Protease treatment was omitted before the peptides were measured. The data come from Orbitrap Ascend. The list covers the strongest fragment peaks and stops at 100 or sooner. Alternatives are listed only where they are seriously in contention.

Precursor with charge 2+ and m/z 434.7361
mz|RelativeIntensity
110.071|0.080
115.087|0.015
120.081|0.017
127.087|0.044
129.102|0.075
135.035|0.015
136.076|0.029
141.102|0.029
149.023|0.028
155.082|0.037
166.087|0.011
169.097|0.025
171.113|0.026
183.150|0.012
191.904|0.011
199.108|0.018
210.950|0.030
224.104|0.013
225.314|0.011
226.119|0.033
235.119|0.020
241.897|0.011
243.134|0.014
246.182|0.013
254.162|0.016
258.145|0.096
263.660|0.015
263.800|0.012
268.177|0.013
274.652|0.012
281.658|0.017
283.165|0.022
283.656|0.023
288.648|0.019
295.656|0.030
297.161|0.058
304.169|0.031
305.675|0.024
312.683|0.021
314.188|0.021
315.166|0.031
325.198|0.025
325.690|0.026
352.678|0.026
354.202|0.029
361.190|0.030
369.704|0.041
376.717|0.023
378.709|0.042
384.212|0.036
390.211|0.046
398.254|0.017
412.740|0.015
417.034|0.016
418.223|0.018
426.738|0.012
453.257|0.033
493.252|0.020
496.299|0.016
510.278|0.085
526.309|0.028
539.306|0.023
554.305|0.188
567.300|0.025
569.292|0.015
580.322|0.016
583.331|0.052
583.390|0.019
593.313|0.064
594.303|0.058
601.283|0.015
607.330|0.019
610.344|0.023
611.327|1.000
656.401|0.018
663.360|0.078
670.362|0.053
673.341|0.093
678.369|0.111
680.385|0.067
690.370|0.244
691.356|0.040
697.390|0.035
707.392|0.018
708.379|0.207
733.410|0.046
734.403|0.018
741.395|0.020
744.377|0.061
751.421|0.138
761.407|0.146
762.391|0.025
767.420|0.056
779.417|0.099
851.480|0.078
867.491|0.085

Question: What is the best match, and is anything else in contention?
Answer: TPRAQGPAA
Estimated probability: 99%

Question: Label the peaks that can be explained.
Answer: {"127.087": "int. GP-CO", "141.102": "int. PA-CO", "155.082": "int. GP", "169.097": "int. PA", "171.113": "a2+", "199.108": "b2+", "226.119": "int. GPA", "254.162": "int. PR", "258.145": "y3+", "297.161": "b6-H2O++", "315.166": "y4+", "325.198": "int. PRA", "384.212": "y8++", "390.211": "b8++", "453.257": "int. PRAQ", "510.278": "int. PRAQG", "526.309": "a5+", "554.305": "b5+", "583.331": "a6+", "593.313": "b6-H2O+", "594.303": "b6-NH3+", "607.330": "int. PRAQGP", "611.327": "b6+", "670.362": "y7+", "680.385": "a7+", "690.370": "b7-H2O+", "691.356": "b7-NH3+", "708.379": "b7+", "751.421": "a8+", "761.407": "b8-H2O+", "762.391": "b8-NH3+", "767.420": "y8+", "779.417": "b8+"}

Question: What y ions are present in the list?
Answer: y3, y4, y7 and y8.